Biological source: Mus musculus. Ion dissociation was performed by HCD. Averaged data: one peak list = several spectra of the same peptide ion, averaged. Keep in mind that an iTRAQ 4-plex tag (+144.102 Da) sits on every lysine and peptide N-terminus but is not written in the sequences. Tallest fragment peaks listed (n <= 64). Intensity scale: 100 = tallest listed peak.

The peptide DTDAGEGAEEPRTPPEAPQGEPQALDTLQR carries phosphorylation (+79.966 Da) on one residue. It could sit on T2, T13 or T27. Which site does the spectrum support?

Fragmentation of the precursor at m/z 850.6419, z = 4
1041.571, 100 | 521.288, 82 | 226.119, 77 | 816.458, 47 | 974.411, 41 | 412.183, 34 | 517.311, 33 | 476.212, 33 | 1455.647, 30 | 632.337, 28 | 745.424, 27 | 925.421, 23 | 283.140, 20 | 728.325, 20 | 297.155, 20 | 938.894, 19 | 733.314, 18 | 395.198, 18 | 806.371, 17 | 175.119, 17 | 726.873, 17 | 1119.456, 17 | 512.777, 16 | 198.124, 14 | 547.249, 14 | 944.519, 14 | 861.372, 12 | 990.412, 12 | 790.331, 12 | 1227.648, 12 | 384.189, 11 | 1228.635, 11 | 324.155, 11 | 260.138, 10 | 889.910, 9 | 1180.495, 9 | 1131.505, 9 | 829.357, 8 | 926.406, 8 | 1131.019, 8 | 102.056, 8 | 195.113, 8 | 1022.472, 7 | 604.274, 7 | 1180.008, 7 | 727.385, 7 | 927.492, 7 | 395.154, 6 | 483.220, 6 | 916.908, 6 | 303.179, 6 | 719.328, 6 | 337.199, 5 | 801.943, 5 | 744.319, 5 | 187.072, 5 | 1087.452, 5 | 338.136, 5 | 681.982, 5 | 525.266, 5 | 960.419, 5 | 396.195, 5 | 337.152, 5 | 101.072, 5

Site = T13; peptide = DTDAGEGAEEPRT[Phospho]PPEAPQGEPQALDTLQR. The fragment evidence, b3 at 476.212, b6 at 733.314 and b10 at 1119.456, agrees with T13 but not with T2. The ion evidence from y9(2+) at 521.288, y7 at 816.458 and y9 at 1041.571 matches a modified T13 and not a modification on T27.

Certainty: 0.99
Fragment annotation:
ion	m/z
immonium Q	101.07
immonium E	102.06
y1	175.12
internal DA	187.07
internal PP	195.11
internal PQ-CO	198.12
internal PQ	226.12
b1	260.14
internal PQG	283.14
internal APQ	297.16
y2	303.18
internal PPE	324.16
internal PPEA	395.20
internal PPEA M+1	396.20
internal PQGE	412.18
b3	476.21
y9-NH3(2+)	512.78
y4	517.31
y9(2+)	521.29
internal PQALD	525.27
b4	547.25
b5	604.27
y5	632.34
y13(2+)	726.87
y13(2+) M+1	727.39
b13-H3PO4(2+)	728.33
b6	733.31
y6	745.42
b7	790.33
y7	816.46
b8	861.37
b16-H3PO4(2+)	889.91
b17-H3PO4(2+)	925.42
y8-NH3	927.49
b16(2+)	938.89
y8	944.52
b17(2+)	974.41
b9	990.41
y9	1041.57
b10	1119.46
b21-H3PO4(2+)	1131.02
b21-H3PO4(2+) M+1	1131.51
b21(2+)	1180.01
b21(2+) M+1	1180.50
y11	1227.65
y11 M+1	1228.64
b13-H3PO4	1455.65